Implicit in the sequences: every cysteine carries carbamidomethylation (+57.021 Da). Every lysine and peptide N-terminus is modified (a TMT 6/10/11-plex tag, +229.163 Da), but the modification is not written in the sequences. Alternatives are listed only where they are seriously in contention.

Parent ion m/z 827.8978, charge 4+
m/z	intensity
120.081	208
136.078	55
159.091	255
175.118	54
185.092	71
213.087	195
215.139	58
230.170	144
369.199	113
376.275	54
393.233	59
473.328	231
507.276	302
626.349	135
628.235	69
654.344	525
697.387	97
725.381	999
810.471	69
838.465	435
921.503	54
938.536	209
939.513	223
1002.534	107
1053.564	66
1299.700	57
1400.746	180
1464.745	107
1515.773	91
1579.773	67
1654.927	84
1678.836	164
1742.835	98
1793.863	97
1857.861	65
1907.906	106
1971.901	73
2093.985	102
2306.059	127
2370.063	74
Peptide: YNFAITPDWNDYDTFVDM(+15.99)KEHGR, probability 0.99
PTMs: oxidation on M18; Elemental formula: C144[13C]8H216N34[15N]2O45S; Calculated mass: 3307.5650 Da; Precursor error: -0.9 ppm; Share of listed intensity explained: 93%; Cleavages seen: 14 of 22; Taxon: Staphylococcus aureus; Neutral mass: 3307.562 Da
Matched peaks: 175.118 [y1], 369.199 [y3], 1002.534 [y6], 1464.745 [y10], 1579.773 [y11], 1742.835 [y12], 1857.861 [y13], 1971.901 [y14], 2370.063 [y17], 393.233 [b1], 507.276 [b2], 654.344 [b3], 725.381 [b4], 838.465 [b5], 939.513 [b6], 938.536 [y6-CH4SO], 1053.564 [y7-CH4SO], 1299.700 [y9-CH4SO], 1400.746 [y10-CH4SO], 1515.773 [y11-CH4SO], 1678.836 [y12-CH4SO], 1793.863 [y13-CH4SO], 1907.906 [y14-CH4SO], 2093.985 [y15-CH4SO], 2306.059 [y17-CH4SO], 921.503 [b6-H2O], 626.349 [a3], 697.387 [a4], 810.471 [a5], 185.092 [internal-PD-CO], 213.087 [internal-PD], 215.139 [internal-IT], 628.235 [internal-PDWND], 120.081 [imm(F)], 159.091 [imm(W)], 230.170 [tag ion]

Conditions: The sample was obtained from Staphylococcus aureus. Sample details: tmt mix: ticagrelor doses and temperatures (2D thermal proteome profiling). The proteins were cleaved with trypsin. These spectra were measured on Q Exactive.